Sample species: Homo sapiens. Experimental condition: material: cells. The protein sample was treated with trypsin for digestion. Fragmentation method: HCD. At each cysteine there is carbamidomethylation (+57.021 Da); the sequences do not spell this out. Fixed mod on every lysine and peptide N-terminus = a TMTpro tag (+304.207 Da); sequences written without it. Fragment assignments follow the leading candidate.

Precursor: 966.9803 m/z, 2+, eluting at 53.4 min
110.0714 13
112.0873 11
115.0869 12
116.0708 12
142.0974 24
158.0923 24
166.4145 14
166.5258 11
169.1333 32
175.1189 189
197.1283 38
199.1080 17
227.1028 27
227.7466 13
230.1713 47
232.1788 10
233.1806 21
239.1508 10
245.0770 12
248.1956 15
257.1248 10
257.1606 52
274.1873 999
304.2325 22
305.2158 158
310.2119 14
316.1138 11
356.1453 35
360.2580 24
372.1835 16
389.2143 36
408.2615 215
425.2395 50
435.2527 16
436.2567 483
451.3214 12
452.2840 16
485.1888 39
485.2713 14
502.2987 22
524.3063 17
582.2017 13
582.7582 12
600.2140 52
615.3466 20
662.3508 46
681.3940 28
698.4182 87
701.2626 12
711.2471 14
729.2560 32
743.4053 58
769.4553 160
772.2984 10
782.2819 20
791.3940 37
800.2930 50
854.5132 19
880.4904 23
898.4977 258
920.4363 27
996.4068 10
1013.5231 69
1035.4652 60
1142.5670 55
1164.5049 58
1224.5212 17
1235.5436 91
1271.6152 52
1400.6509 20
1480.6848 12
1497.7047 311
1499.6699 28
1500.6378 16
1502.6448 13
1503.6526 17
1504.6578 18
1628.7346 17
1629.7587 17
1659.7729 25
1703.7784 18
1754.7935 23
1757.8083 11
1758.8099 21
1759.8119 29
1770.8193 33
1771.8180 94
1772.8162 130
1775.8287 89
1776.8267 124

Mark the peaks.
{"y1": 175.1189, "y2": 274.1873, "y3": 389.2143, "y4": 502.2987, "y6": 698.4182, "y7": 769.4553, "y8": 898.4977, "y9": 1013.5231, "y10": 1142.5670, "y11": 1271.6152, "y12": 1400.6509, "y13": 1497.7047, "b1": 436.2567, "b3": 662.3508, "b4": 791.3940, "b5": 920.4363, "b6": 1035.4652, "b7": 1164.5049, "b8": 1235.5436, "b12": 1659.7729, "y1-NH3": 158.0923, "y2-NH3": 257.1606, "y3-NH3": 372.1835, "y4-NH3": 485.2713, "y6-NH3": 681.3940, "y8-H2O": 880.4904, "y13-NH3": 1480.6848, "a1": 408.2615, "int(PV-CO)": 169.1333, "int(PV)": 197.1283, "int(PE-CO)": 199.1080, "int(PE)": 227.1028, "int(ED)": 245.0770, "int(PVL)": 310.2119, "int(DEA)": 316.1138, "int(PEE)": 356.1453, "int(PVLD)": 425.2395, "int(PEEE)": 485.1888, "int(PVLDV)": 524.3063, "int(PEEED)": 600.2140, "int(PEEEDE)": 729.2560, "R-NH3 immonium": 112.0873, "intact tag": 305.2158}

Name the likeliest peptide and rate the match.
MPEEEDEAPVLDVR (99%)